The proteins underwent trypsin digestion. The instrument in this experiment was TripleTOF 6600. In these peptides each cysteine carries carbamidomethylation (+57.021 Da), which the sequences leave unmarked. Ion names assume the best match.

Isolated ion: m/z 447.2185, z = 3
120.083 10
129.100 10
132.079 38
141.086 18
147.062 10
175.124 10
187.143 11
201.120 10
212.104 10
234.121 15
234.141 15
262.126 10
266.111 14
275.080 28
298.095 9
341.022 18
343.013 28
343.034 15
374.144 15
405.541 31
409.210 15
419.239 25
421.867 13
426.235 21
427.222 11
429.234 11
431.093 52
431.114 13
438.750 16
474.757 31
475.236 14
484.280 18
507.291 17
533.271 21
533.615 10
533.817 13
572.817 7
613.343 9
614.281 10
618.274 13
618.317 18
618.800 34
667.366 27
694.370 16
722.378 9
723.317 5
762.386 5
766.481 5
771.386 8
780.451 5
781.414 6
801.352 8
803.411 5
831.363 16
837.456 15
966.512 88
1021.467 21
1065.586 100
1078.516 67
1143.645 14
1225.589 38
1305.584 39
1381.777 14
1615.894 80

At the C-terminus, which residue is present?
R, arginine.

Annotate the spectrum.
{"275.08": "b2", "374.14": "b3", "409.21": "y10+++", "419.24": "y7++", "474.76": "y8-H2O++", "667.37": "y5", "780.45": "y6", "801.35": "b7", "837.46": "y7", "966.51": "y8", "1065.59": "y9", "1225.59": "y10"}

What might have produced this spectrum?
NCVEGLQINHR
Confidence in the match: fairly confident